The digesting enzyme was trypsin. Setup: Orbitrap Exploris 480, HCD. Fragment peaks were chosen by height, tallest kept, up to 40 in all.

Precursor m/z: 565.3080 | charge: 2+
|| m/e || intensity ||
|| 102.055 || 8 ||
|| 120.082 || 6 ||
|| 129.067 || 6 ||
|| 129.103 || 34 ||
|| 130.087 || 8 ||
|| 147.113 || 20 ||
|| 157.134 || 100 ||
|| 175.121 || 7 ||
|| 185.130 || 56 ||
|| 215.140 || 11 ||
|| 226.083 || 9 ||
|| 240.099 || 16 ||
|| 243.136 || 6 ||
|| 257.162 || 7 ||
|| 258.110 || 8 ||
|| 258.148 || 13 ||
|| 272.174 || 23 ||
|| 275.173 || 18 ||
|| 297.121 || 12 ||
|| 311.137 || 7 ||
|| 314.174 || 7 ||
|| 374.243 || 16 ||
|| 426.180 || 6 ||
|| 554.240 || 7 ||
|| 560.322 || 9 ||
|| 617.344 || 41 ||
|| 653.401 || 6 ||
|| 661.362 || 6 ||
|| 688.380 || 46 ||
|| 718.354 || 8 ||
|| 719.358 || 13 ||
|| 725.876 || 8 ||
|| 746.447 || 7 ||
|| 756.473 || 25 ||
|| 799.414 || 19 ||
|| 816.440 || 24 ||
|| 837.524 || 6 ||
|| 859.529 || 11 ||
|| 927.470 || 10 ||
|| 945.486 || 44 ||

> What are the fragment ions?
102.055: immonium E; 129.067: internal AG; 129.103: y1-H2O; 130.087: y1-NH3; 147.113: y1; 157.134: a2; 185.130: b2; 215.140: internal LE-CO; 240.099: internal EQ-H2O; 243.136: internal LE; 257.162: y2-H2O; 258.110: internal EQ; 258.148: y2-NH3; 275.173: y2; 314.174: b3; 374.243: y3; 560.322: y4; 617.344: y5; 688.380: y6; 799.414: y7-NH3; 816.440: y7; 927.470: y8-H2O; 945.486: y8

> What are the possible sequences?
ALEQAGWVQK (confidence 0.99)

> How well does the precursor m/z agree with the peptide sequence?
From the calculated m/z, 565.3037, an error of +7.7 ppm follows.

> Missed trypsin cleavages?
Count: 0.

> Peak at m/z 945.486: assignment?
The ion at m/z 945.486 is y8, corresponding to the last 8 residues (EQAGWVQK), charge 1+.

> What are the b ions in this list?
b2 and b3.